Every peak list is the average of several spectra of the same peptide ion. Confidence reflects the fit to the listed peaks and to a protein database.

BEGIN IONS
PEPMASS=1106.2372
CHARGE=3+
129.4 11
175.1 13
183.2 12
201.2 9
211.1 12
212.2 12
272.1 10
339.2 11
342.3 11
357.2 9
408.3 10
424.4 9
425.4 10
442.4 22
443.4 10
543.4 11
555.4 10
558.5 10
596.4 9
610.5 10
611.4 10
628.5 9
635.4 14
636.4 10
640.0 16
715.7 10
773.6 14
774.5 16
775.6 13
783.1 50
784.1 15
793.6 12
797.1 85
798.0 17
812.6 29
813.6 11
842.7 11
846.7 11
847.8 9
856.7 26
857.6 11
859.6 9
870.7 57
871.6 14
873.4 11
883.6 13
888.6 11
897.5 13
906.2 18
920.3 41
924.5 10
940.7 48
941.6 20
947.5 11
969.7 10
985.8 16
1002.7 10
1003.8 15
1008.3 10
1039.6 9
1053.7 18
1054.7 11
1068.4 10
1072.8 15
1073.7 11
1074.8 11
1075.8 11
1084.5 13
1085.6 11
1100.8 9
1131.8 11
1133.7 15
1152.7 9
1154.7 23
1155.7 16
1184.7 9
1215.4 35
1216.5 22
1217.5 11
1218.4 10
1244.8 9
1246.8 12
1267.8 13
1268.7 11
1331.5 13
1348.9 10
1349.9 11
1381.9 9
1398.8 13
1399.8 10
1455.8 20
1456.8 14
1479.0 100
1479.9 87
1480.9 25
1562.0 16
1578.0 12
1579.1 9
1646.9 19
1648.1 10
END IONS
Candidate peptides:
1) LGADWLHMDIMDGHFVPNLTIGAPVIQSLR	99%
Calculated mass: 3315.6897 Da
Fragment assignments:
y1: 175.1
b4-H2O: 339.2
b4: 357.2
y8++: 442.4
b5: 543.4
b7: 793.6
b14++: 797.1
y7: 812.6
y7 iso1: 813.6
b15++: 870.7
y8: 883.6
b16++: 920.3
b8: 924.5
y9: 940.7
y9 iso1: 941.6
b9: 1039.6
y10: 1053.7
y10 iso1: 1054.7
b10: 1152.7
y11: 1154.7
y11 iso1: 1155.7
y12: 1267.8
y12 iso1: 1268.7
y24++: 1331.5
y13: 1381.9
b12 or b26-H2O++: 1398.8
b13: 1455.8
b13 iso1: 1456.8
y14: 1479.0
y14 iso1: 1479.9
y15: 1578.0
y15 iso1: 1579.1

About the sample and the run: The sample originates from Zea mays. The method of fragmentation was HCD. The fragment scans are low resolution (about ±0.5 m/z).